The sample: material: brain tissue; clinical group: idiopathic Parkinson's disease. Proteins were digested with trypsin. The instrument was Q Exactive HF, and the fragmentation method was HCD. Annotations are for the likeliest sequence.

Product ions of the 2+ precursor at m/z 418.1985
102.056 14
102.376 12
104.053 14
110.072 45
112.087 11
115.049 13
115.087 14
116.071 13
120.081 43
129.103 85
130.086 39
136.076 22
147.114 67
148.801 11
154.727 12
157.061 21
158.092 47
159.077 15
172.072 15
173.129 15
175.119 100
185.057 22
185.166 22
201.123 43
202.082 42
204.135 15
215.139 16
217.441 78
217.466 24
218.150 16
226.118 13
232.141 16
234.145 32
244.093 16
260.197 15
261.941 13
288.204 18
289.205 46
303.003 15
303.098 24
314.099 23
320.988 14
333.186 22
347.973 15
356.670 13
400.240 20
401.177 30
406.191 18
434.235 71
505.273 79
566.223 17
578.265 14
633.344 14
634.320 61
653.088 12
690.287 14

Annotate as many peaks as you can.
175.119 -> y1, 232.141 -> y2, 333.186 -> y3, 434.235 -> y4, 505.273 -> y5, 634.320 -> y6, 202.082 -> b2, 158.092 -> y1-NH3, 185.057 -> b2-NH3, 314.099 -> b3-NH3, 102.056 -> E immonium, 112.087 -> R-NH3 immonium

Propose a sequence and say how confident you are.
SNEATTGR
Certainty: firm

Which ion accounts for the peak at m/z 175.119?
Ion y1 is the peak at m/z 175.119: the last residue (R), charge 1+.